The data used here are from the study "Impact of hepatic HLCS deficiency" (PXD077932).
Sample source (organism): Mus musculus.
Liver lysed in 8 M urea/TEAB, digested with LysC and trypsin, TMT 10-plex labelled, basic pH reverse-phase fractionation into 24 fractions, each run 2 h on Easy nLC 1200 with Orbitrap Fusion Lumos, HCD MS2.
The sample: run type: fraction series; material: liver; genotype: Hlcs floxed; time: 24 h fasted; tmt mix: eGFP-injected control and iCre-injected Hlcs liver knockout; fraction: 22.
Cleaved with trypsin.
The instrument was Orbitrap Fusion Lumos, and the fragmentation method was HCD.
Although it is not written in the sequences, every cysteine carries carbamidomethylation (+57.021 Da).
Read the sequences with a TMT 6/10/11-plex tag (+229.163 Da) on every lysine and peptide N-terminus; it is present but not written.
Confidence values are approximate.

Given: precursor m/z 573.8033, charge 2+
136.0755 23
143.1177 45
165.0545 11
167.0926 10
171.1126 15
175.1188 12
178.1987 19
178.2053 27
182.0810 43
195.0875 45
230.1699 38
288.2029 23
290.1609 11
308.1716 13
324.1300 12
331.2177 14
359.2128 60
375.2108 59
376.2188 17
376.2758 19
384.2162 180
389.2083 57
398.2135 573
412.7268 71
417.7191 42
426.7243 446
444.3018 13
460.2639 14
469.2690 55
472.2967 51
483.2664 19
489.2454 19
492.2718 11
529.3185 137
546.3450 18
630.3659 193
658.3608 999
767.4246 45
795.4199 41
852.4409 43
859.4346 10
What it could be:
- ELGEHGLY: 0.99
PTMs: only the fixed ones
Elemental formula: C49[13C]4H80N11[15N]O16
Calculated mass: 1145.5920 Da
Error: +0.1 ppm
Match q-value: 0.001
Neutral mass: 1145.592 Da
Specificity: one end was not made by the enzyme
Annotated peaks: 182.0810 is y1, 489.2454 is y4, 359.2128 is b1, 472.2967 is b2, 529.3185 is b3, 658.3608 is b4, 795.4199 is b5, 398.2135 is b5²⁺, 852.4409 is b6, 426.7243 is b6²⁺, 483.2664 is b7²⁺, 389.2083 is b5-H2O²⁺, 417.7191 is b6-H2O²⁺, 331.2177 is a1, 444.3018 is a2, 630.3659 is a4, 767.4246 is a5, 143.1177 is internal LG-CO, 167.0926 is internal HG-CO, 171.1126 is internal LG, 195.0875 is internal HG, 308.1716 is internal HGL, 324.1300 is internal GEH, 136.0755 is Y immonium, 230.1699 is intact tag